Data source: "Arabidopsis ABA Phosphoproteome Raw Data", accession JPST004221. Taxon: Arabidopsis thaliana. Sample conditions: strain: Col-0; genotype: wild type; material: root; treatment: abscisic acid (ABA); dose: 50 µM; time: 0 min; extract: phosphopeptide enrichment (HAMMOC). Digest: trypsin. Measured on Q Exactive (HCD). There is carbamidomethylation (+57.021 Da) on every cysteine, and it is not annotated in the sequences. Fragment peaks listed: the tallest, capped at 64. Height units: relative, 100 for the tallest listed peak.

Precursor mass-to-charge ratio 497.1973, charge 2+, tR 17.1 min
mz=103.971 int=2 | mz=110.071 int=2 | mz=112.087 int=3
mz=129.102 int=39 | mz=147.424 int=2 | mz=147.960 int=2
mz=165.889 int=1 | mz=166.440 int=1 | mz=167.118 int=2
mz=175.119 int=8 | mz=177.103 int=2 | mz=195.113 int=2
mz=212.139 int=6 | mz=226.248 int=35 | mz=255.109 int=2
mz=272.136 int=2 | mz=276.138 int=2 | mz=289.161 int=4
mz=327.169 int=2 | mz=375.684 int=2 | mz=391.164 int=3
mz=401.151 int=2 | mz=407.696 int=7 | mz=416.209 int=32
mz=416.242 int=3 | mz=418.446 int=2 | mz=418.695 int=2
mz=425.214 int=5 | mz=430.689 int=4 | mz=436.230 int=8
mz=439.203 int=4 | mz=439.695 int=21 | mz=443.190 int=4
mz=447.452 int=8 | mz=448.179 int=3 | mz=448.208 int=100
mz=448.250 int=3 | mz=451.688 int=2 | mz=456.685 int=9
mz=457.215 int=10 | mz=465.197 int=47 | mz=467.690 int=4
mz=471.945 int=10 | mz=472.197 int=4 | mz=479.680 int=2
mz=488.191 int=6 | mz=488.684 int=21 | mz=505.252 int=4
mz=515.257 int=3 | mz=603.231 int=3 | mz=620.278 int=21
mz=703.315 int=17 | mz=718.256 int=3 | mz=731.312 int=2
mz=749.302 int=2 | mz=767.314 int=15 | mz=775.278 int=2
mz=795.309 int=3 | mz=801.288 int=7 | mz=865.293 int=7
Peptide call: KM[+15.9949]DS[+79.9663]FNR (high)
Elemental formula: C37H61N12O16PS | Mass error: +1.4 ppm | Explained intensity: 51% | Bonds covered: 6 of 6 | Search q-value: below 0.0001 | Measured neutral mass: 992.380 Da | Order taken from the database: none
Peak identities: 448.208 = precursor-98^2; 465.197 = precursor-64^2; 488.684 = precursor-17^2; 620.278 = y5-98; 767.314 = y6-98; 175.119 = y1; 436.230 = y3; 801.288 = y6-64; 865.293 = y6; 488.191 = precursor-18^2; 212.139 = b2-64; 289.161 = y2; 505.252 = y4-98; 718.256 = y5; 112.087 = Imm-R-17; 391.164 = b3; 603.231 = y4; 276.138 = b2; 272.136 = y2-17